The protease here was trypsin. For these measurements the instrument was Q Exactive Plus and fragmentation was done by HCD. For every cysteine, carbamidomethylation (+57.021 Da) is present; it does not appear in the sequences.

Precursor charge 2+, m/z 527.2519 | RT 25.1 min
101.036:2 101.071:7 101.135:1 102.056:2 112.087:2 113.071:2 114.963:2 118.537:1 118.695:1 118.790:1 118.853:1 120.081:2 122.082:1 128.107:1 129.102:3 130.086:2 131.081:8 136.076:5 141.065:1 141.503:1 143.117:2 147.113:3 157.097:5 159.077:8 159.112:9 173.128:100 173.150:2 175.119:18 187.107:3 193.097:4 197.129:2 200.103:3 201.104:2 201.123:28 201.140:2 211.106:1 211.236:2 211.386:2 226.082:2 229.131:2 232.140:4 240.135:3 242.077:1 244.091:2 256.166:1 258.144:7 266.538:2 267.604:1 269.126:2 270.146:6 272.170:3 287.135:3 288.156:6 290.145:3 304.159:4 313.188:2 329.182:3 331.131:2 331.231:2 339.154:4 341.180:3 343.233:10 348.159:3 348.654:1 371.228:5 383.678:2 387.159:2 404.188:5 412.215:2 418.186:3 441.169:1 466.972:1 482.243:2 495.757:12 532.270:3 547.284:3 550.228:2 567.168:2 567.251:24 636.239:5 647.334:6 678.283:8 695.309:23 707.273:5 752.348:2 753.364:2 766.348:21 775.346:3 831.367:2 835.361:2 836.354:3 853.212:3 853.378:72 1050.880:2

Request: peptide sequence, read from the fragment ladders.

The precursor at m/z 527.2519 with charge 2+ has a neutral mass of 1052.489 Da.

y series read C-terminus first; origin at water plus a proton (19.018):
y1 175.119: +156.101 = R
y2 290.145: +115.026 = D
y3 404.188: +114.043 = N
y4 567.251: +163.063 = Y
y5 695.309: +128.058 = Q
y6 766.348: +71.039 = A
y7 853.378: +87.030 = S
Spacing between the final y ion and MH+: 200.12 = a gap, perhaps L/I + S, or T + V

b ladder from the N-terminus, baseline proton = 1.007:
b2 201.123: +200.116 = a gap, perhaps L/I + S, or T + V
b3 288.156: +87.033 = S

So far the sequence reads [gap 200.116]SAQYNDR, with masses in place of the unread parts.

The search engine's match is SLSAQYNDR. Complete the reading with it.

200.116 Da is SL, whose residues add up to 200.116.
Whole peptide: calculated 1052.489 Da, measured 1052.489.

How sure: 0.99
Peaks accounted for:
175.12,y1
290.15,y2
404.19,y3
567.25,y4
695.31,y5
348.16,y5^2
766.35,y6
383.68,y6^2
853.38,y7
201.12,b2
288.16,b3
387.16,y3-17
550.23,y4-17
678.28,y5-17
339.15,y5-18^2
835.36,y7-18
836.35,y7-17
418.19,y7-18^2
270.15,b3-18
341.18,b4-18
173.13,a2
131.08,int. SA-28
141.07,int. SA-18
159.08,int. SA
200.10,int. AQ
269.13,int. SAQ-18
287.14,int. SAQ
101.07,Q immonium
112.09,R-17 immonium
136.08,Y immonium